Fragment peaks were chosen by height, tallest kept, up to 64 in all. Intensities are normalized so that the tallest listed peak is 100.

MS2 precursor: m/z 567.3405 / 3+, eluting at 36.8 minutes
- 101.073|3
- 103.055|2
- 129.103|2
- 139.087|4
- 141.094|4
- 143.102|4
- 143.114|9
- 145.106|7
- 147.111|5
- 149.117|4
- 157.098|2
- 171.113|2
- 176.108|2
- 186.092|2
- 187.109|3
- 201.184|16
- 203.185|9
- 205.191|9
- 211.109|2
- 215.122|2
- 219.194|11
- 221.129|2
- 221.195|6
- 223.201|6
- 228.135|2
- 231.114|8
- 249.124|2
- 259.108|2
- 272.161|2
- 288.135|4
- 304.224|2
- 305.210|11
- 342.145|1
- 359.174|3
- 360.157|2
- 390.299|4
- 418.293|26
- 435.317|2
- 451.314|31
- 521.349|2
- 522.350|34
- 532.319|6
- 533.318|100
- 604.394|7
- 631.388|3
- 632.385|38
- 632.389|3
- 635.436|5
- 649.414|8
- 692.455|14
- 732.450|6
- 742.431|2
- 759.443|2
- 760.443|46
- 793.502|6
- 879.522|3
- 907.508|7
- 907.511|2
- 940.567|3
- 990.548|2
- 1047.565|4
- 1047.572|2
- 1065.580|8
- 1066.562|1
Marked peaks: 228.14: int VQ | 305.21: tag ion | 390.30: a1 | 418.29: b1 | 451.31: y1 | 522.35: y2 | 533.32: b2 | 604.39: a3 | 632.39: b3 | 635.44: y3 | 692.46: y4 | 732.45: a4 | 742.43: b4-H2O | 760.44: b4 | 793.50: y5 | 879.52: a5 | 907.51: b5 | 940.57: y6 | 990.55: b6-H2O | 1047.57: b7-H2O | 1065.58: b7
Putative IDs:
- [+304.2054]-LDVQFTGLAK[+304.2054] (confidence 99%)
Modified residues: an iTRAQ 8-plex tag on the N-terminus and an iTRAQ 8-plex tag on K10 | Formula: C64[13C]14H130N18[15N]2O21 | Calculated monoisotopic mass: 1699.0130 Da | Error: -7.8 ppm | Matched intensity: 60% | Bonds covered: 9 of 9 | Source protein: Calponin-homology (CH) domain-containing protein (FLNA, A0ABI7VSR4) | Location: 907-916 | Protein's organism: Felis catus | Observed mass: 1699.000 Da | Order taken from the database: none

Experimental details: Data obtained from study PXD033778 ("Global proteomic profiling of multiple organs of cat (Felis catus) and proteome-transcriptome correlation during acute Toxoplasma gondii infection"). The sample was sourced from Felis catus. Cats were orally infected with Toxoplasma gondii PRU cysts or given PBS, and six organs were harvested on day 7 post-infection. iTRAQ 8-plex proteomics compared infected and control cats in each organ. Experimental condition: time: 7 days post-infection. Digestion of the proteins employed trypsin. Instrument used: TripleTOF 5600.